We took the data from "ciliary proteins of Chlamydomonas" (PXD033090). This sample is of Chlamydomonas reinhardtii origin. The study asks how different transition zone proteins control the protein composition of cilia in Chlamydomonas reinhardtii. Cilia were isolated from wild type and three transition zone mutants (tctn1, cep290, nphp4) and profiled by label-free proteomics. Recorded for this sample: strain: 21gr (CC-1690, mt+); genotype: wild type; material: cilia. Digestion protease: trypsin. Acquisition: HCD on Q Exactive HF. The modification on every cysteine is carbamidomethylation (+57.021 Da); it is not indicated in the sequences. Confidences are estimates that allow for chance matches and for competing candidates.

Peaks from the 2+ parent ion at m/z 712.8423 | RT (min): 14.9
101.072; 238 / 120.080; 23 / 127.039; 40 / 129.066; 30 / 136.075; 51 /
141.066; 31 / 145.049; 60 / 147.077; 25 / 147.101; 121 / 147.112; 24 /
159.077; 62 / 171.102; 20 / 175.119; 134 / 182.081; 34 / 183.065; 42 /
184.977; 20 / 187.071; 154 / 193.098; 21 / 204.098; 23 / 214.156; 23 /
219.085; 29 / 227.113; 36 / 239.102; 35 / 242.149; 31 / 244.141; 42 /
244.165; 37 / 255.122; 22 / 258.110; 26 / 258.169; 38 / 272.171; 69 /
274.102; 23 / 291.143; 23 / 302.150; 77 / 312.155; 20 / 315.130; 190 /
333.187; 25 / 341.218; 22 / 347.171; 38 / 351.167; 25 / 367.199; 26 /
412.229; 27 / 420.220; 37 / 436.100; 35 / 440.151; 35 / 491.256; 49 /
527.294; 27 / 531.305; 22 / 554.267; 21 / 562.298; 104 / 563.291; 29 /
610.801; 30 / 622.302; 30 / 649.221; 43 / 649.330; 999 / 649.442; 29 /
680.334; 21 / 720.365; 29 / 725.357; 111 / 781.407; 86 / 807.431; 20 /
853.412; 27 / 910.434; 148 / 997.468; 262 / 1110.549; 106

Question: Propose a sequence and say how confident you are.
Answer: GEQLSGQYAASSAR (prob. 99%)

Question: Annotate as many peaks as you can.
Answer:
y10: 997.47
immonium Q: 101.07
b3: 315.13
b2: 187.07
y9: 910.43
y1: 175.12
y7: 725.36
y11: 1110.55
y6: 562.30
a2: 159.08
immonium Y: 136.08
y5: 491.26
y4: 420.22
y12-H2O 2+: 610.80
y8: 853.41
y3: 333.19

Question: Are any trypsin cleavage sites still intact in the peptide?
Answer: No missed sites.